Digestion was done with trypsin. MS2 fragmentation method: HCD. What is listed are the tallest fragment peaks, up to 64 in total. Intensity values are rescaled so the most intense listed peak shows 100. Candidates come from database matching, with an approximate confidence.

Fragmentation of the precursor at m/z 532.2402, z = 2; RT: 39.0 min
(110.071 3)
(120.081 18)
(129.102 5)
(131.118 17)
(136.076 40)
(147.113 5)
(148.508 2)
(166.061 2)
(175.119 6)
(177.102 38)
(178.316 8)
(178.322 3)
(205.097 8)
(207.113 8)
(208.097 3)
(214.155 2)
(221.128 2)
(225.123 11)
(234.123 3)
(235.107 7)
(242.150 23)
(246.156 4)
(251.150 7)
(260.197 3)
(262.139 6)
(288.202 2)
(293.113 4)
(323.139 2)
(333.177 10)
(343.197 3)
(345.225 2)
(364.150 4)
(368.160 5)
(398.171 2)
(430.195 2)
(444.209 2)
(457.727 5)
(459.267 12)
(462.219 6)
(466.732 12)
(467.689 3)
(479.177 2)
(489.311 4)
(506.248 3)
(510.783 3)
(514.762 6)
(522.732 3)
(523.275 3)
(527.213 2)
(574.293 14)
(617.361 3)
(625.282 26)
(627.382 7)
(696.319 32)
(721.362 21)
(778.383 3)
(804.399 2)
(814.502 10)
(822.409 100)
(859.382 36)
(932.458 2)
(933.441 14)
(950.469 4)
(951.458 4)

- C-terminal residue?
  It is lysine (K).

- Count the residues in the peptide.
  Number of residues: 9.

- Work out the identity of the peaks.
  120.08  imm. F
129.10  y1-H2O
136.08  imm. Y
147.11  y1
177.10  a2
205.10  b2
262.14  y2
333.18  y3
364.15  internal-AYE
368.16  b3
398.17  internal-YAY
430.20  y7++
444.21  y4-H2O
462.22  y4
479.18  internal-YEAD
527.21  internal-YAYE
625.28  y5
696.32  y6
859.38  y7

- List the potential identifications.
  GFYAYEADK (prob. 0.99)
Probably co-isolated: LQTFDNVAR (2+, m/z 532.28): y1 175.12, b2 242.15, y2 246.16, b3 343.20, y3 345.23, y4 459.27, y5 574.29, y6 721.36, y7 822.41, y8 950.47